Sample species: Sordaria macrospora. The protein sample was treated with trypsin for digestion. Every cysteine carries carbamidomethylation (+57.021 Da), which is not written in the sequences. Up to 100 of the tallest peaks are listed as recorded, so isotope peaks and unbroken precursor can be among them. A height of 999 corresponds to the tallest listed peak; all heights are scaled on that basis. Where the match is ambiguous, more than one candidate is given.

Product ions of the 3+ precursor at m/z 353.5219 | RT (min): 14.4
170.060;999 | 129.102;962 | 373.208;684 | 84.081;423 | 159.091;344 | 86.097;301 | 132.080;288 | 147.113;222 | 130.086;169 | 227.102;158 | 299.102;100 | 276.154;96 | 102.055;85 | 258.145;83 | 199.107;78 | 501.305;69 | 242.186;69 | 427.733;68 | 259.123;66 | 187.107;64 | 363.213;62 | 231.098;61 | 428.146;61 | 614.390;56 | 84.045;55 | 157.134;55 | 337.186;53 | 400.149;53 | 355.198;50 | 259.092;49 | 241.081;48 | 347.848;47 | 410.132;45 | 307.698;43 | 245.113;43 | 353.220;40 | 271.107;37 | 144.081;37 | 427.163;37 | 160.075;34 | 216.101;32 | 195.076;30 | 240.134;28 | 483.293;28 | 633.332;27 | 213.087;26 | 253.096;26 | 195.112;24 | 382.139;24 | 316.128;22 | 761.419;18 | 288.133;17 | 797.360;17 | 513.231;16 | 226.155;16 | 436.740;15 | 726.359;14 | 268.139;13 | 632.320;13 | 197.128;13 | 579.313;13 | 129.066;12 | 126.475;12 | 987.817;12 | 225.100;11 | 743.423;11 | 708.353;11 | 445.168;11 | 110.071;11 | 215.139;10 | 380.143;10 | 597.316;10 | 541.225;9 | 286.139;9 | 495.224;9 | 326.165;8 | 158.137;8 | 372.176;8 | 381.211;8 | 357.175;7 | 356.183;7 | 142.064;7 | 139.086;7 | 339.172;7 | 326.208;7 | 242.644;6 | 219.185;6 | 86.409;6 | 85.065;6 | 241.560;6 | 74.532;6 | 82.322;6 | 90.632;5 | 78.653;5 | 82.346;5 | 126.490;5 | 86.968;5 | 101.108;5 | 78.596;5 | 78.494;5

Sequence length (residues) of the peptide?
8 residues in total.

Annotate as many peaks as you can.
147.113: y1 | 276.154: y2 | 373.208: y3 | 187.107: y3²⁺ | 501.305: y4 | 614.390: y5 | 307.698: y5²⁺ | 743.423: y6 | 436.740: y7²⁺ | 316.128: b2 | 445.168: b3 | 129.102: y1-H2O | 130.086: y1-NH3 | 258.145: y2-H2O | 355.198: y3-H2O | 356.183: y3-NH3 | 483.293: y4-H2O | 242.644: y4-NH3²⁺ | 363.213: y6-H2O²⁺ | 427.733: y7-H2O²⁺ | 427.163: b3-H2O | 288.133: a2 | 347.848: precursor-NH3³⁺ | 372.176: int EEL | 84.045: imm(E-H2O) | 84.081: imm(K-NH3) | 86.097: imm(L/I) | 101.108: imm(K) | 102.055: imm(E) | 159.091: imm(W)

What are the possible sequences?
WEELKPEK
Match confidence: near certain, 99%

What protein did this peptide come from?
Polyketide synthase protein (SMACR_07685, A0A8S8ZY07), residues 1407 to 1414.

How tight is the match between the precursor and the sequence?
Referenced to the computed m/z of 353.5221, the error is -0.5 ppm.

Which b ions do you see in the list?
b2 and b3.